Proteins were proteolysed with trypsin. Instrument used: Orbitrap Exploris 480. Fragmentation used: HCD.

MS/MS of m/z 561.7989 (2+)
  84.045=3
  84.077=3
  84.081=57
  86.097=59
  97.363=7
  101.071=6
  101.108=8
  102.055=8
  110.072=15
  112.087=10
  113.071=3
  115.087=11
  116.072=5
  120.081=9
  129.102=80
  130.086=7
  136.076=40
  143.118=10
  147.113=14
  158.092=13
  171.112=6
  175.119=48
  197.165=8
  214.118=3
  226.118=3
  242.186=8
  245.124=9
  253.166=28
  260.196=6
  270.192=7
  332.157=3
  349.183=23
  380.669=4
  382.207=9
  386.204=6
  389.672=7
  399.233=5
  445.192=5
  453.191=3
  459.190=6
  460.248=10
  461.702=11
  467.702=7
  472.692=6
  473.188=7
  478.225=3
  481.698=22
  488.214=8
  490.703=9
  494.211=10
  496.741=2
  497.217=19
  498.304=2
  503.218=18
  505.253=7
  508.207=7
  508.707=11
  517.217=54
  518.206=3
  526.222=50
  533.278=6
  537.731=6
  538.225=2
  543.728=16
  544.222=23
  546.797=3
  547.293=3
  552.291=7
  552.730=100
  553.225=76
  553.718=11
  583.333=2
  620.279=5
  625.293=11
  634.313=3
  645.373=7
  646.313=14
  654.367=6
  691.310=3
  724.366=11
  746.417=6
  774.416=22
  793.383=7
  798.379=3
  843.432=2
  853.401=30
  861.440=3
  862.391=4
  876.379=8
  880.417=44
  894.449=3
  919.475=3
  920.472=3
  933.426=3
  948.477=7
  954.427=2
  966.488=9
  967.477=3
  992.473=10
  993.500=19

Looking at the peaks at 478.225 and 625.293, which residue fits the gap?
Here the gap is 147.068, a match for phenylalanine (F) with its residue mass of 147.068.

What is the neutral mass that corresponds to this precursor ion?
Applying (m/z − 1.00728) × 2 yields 1121.583 Da.

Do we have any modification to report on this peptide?
No, there is none to report.

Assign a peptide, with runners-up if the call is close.
IREVFESSR [99%]

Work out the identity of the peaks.
84.045 = imm E-18, 86.097 = imm L/I, 102.055 = imm E, 112.087 = imm R-17, 120.081 = imm F, 158.092 = y1-17, 175.119 = y1, 245.124 = y2-17, 253.166 = b2-17, 270.192 = b2, 332.157 = y3-17, 349.183 = y3, 382.207 = b3-17, 399.233 = b3, 478.225 = y4, 496.741 = y8-17(2+), 498.304 = b4, 505.253 = y8(2+), 625.293 = y5, 645.373 = b5, 724.366 = y6, 746.417 = a6, 774.416 = b6, 843.432 = b7-18, 853.401 = y7, 861.440 = b7, 948.477 = b8, 992.473 = y8-17

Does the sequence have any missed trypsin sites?
n = 1; after R2.

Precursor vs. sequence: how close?
The mass error is +0.3 ppm, as the calculated m/z is 561.7987.